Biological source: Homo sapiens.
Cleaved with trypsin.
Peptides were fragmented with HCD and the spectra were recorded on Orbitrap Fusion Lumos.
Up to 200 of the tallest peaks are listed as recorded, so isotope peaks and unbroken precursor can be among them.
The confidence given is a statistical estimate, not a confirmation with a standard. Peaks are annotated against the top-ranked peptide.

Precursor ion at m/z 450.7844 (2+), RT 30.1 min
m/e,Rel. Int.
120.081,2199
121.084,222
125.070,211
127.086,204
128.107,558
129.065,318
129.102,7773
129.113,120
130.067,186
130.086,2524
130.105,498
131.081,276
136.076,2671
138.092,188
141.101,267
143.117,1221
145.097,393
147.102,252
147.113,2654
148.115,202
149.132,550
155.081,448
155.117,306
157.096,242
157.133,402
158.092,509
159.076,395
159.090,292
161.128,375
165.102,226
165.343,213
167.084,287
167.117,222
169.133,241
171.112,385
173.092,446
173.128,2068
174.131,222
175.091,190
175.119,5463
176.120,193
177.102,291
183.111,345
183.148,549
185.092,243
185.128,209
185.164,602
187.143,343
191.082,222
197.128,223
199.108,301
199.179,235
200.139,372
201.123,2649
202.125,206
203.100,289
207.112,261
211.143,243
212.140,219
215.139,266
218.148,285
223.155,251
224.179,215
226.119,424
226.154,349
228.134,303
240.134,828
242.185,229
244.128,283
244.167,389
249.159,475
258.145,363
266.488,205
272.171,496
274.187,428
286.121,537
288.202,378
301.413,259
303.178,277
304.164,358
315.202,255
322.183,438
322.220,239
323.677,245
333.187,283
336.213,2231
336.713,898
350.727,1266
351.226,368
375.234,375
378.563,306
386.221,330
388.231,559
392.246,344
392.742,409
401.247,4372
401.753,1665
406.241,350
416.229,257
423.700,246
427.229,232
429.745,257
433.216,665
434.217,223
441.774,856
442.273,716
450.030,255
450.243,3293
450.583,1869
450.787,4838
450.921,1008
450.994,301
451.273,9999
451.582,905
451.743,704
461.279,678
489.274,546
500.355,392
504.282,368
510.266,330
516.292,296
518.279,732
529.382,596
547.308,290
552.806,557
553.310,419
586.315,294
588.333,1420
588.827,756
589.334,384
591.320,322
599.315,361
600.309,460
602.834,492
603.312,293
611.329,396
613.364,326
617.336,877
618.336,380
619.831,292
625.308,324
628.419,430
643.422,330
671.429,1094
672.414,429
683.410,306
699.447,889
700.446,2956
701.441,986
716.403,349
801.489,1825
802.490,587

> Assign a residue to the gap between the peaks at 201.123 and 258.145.
The step is 57.022; glycine (G) has residue mass 57.021 and matches it.

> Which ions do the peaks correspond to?
175.119 [y1 +R], 288.202 [y2 +L], 529.382 [y4 +KI], 643.422 [y5 +N], 322.220 [y5^2], 700.446 [y6 +G], 350.727 [y6^2], 801.489 [y7 +T], 401.247 [y7^2], 201.123 [b2 +VT], 258.145 [b3 +G], 613.364 [b6 +NKI], 158.092 [y1-NH3], 683.410 [y6-NH3], 392.246 [y7-H2O^2], 392.742 [y7-NH3^2], 183.111 [b2-H2O], 240.134 [b3-H2O], 173.128 [a2], 441.774 [prec-H2O^2], 450.787 [prec^2], 129.113 [imm(R)], 174.131 [a2+i], 176.120 [y1+i], 202.125 [b2+i], 351.226 [y6^2+i], 442.273 [prec-H2O^2+i], 802.490 [y7+i]

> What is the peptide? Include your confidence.
VTGNKILR (prob. 99%)

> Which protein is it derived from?
Small ribosomal subunit protein uS15 (RPS13, P62277), residues 66 to 73.